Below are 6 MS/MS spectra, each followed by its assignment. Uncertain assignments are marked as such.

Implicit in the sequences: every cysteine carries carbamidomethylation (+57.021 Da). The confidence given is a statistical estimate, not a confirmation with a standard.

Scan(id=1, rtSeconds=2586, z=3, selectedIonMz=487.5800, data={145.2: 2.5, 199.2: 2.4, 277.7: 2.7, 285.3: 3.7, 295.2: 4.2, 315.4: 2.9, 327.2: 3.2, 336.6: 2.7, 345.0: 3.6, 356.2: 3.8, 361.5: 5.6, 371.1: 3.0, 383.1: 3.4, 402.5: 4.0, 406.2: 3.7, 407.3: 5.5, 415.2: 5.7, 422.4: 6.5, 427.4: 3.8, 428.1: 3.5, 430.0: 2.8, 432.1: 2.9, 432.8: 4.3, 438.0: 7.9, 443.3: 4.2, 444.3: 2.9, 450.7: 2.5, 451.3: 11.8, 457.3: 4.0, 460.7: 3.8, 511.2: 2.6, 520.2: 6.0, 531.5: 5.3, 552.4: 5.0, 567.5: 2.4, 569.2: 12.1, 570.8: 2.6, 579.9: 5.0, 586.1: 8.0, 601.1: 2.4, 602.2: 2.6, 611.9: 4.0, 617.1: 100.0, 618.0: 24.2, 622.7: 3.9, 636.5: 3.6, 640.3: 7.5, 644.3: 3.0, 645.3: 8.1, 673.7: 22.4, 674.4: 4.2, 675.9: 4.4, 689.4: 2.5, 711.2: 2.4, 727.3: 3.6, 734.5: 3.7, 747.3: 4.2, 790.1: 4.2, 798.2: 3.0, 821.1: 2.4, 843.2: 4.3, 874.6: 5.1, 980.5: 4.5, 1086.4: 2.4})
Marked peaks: y(3) = 422.4, y(4) = 569.2, y(5) = 640.3, y(6) = 727.3, y(7) = 874.6, y(11)^2 = 645.3, b(7) = 734.5, b(10)^2 = 520.2, b(4)-NH3 = 327.2
Suggested sequence: GNATKDFSAFFQK, 99%
Mods: none; Observed mass: 1459.718 Da; Order taken from the database: G1-N2, A3-D6, F11-K13

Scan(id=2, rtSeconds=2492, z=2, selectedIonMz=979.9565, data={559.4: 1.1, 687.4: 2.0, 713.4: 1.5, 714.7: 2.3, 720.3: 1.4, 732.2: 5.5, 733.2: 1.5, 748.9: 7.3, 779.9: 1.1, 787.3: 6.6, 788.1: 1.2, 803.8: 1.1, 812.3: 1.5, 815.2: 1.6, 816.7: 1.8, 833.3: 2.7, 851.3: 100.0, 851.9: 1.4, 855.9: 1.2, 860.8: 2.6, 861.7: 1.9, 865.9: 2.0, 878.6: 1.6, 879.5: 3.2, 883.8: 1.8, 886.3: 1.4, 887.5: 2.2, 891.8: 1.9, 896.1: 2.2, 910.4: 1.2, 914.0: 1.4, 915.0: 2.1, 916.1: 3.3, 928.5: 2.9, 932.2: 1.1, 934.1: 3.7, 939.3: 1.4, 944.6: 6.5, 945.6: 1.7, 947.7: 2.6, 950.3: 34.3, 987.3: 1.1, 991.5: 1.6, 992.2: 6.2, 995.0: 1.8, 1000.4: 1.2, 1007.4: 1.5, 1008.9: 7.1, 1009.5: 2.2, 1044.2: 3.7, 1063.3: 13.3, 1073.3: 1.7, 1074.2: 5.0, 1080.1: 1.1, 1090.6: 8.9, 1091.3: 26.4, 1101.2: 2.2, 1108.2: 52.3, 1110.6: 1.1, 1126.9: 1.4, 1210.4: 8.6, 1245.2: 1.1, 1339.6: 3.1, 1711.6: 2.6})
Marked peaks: y(7) = 851.3, y(8) = 950.3, y(9) = 1063.3, y(10) = 1210.4, y(11) = 1339.6, b(7) = 896.1, b(8) = 1009.5, b(9) = 1108.2, b(14) = 1711.6, y(7)-H2O = 833.3, b(6)-NH3 = 732.2, b(8)-NH3 = 992.2, b(9)-H2O = 1090.6, b(9)-NH3 = 1091.3, b(6)-NH3 M+1 = 733.2
Suggested sequence: LM[+15.9949]MNNEFIVPM[+15.9949]TEETK, 50%; LMM[+15.9949]NNEFIVPM[+15.9949]TEETK, 40%
Localization is not certain.
Observed mass: 1957.898 Da

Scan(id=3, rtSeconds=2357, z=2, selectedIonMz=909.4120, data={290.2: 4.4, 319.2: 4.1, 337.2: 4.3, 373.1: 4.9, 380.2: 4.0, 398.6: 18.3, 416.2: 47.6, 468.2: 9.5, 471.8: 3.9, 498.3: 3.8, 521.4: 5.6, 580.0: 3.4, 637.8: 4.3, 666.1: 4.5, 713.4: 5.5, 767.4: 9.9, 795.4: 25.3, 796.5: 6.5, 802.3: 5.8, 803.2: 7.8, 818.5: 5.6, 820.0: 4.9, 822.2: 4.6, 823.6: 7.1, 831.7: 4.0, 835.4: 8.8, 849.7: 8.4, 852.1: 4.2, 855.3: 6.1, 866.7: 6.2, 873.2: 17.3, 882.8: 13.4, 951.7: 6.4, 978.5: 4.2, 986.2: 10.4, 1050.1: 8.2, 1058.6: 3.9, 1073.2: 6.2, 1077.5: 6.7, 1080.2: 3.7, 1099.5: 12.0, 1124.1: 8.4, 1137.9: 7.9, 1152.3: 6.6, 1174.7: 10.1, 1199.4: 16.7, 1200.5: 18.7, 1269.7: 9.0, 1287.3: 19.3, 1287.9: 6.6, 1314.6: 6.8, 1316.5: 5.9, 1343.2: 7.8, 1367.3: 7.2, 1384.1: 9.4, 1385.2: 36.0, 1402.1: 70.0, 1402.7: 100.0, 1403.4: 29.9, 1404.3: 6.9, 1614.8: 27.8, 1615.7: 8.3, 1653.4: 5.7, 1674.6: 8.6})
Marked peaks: y(3) = 319.2, y(4) = 416.2, y(10) = 1199.4, y(11) = 1314.6, y(14)^2 = 795.4, y(15)^2 = 852.1, b(11) = 1287.3, b(12) = 1402.7, b(14) = 1614.8, b(9)-NH3 = 978.5, b(11)-H2O = 1269.7, b(14) M+1 = 1615.7
Suggested sequence: DLTSSDTFKEYDPDGK, 99%
Mods: none; Observed mass: 1816.809 Da; Order taken from the database: T3-S5, T7-Y11, G15-K16

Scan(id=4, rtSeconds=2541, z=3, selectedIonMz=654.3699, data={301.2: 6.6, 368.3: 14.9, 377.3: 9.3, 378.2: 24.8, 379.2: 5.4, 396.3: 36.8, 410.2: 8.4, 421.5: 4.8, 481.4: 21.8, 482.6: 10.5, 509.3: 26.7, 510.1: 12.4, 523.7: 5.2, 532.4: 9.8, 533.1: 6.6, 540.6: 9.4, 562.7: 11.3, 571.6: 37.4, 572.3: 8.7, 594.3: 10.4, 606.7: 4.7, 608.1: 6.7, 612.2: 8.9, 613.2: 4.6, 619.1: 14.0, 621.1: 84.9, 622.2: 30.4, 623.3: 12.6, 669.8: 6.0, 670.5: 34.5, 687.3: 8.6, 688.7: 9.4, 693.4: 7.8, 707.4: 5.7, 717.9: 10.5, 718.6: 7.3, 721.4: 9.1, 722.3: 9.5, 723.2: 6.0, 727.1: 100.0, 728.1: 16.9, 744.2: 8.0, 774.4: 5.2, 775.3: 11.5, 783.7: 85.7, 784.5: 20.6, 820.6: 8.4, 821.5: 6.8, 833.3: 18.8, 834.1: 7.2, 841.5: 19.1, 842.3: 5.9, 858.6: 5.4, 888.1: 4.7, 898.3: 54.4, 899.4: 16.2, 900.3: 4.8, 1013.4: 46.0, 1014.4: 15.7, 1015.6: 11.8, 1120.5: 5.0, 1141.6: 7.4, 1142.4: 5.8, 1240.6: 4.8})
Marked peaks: y(3) = 377.3, y(5) = 687.3, y(6) = 744.2, y(7) = 841.5, y(7)^2 = 421.5, y(8) = 898.3, y(9) = 1013.4, y(10) = 1141.6, y(10)^2 = 571.6, y(11) = 1240.6, y(11)^2 = 621.1, y(12)^2 = 670.5, y(13)^2 = 727.1, y(14)^2 = 783.7, y(15)^2 = 833.3, b(4) = 396.3, b(5) = 509.3, b(7) = 721.4, b(8) = 820.6, b(10)^2 = 532.4, b(11) = 1120.5, y(13)-H2O^2 = 717.9, y(14)-H2O^2 = 774.4, y(16)-H2O^2 = 888.1, b(4)-H2O = 378.2, a(6) = 594.3, a(7) = 693.4, y(7) M+1 = 842.3, y(8) M+1 = 899.4, y(9) M+1 = 1014.4, y(10) M+1 = 1142.4
Suggested sequence: [-17.0265]-QGKVIIVVKDGPGFYTTR, 99%
Mods: cyclisation to pyroglutamate on the N-terminus; Observed mass: 1960.088 Da; Order taken from the database: Q1-K3, F14-Y15, T16-R18

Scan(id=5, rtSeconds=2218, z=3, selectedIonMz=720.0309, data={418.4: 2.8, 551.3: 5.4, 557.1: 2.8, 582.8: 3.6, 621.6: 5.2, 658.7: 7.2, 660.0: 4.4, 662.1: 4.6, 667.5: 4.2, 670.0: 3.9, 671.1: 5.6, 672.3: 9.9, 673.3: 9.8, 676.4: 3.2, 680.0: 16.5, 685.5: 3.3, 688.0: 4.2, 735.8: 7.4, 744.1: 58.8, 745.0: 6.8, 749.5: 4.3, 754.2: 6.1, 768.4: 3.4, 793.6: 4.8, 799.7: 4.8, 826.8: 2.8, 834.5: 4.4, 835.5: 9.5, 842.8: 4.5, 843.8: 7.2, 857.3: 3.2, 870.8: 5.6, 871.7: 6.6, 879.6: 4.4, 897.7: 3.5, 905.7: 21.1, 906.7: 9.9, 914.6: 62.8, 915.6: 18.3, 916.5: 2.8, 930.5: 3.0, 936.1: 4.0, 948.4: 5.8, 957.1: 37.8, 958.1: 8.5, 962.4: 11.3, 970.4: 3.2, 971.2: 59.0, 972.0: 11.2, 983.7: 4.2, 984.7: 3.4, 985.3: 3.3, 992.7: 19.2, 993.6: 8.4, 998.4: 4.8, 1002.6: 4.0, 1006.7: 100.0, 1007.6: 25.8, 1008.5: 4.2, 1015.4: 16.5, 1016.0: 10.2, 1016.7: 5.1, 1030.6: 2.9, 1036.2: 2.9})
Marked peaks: y(4) = 418.4, y(9) = 1030.6, y(13)^2 = 744.1, b(14)^2 = 835.5, b(16)^2 = 914.6, b(17)^2 = 971.2, b(18)^2 = 1006.7, b(16)-H2O^2 = 905.7, b(6) or b(12)^2 = 672.3, b(17)-NH3^2 or b(17)-H2O^2 = 962.4
Suggested sequence: AAWEVDSGRRNTYYASIAK, 99%
Mods: none; Observed mass: 2157.071 Da; Order taken from the database: A1-D6, S7-R10, N11-Y14

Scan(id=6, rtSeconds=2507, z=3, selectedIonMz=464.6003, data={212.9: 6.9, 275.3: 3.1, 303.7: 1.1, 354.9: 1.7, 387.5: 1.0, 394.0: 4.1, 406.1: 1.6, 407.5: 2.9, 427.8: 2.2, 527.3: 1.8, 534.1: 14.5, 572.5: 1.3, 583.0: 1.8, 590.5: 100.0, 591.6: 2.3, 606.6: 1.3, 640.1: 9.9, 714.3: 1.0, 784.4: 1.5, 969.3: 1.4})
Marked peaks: y(2) = 275.3, y(8) = 969.3, y(9)^2 = 534.1, y(10)^2 = 590.5, y(10)^3 = 394.0, y(11)^2 = 640.1, b(2) = 212.9
Suggested sequence: LVLPTEEFTSKK, 90%
Mods: none; Observed mass: 1390.779 Da; Order taken from the database: T5-S10

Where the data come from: Taxonomy: Mus musculus. The study maps proteins that bind the cardiac ryanodine receptor RyR2 in mouse ventricles and asks how phosphorylation at serine 2814 changes these interactions. Wild-type ventricular lysates were pulled down with anti-RyR2 antibody, IgG isotype control or beads only. Parallel anti-RyR2 pull-downs were done from wild-type, S2814A (non-phosphorylatable) and S2814D (phosphomimetic) knock-in mice. The sample: material: heart ventricle lysate. The proteins had been digested by trypsin. Setup: LTQ Orbitrap Discovery, CID. Expect fragment mass errors of up to 0.5 m/z.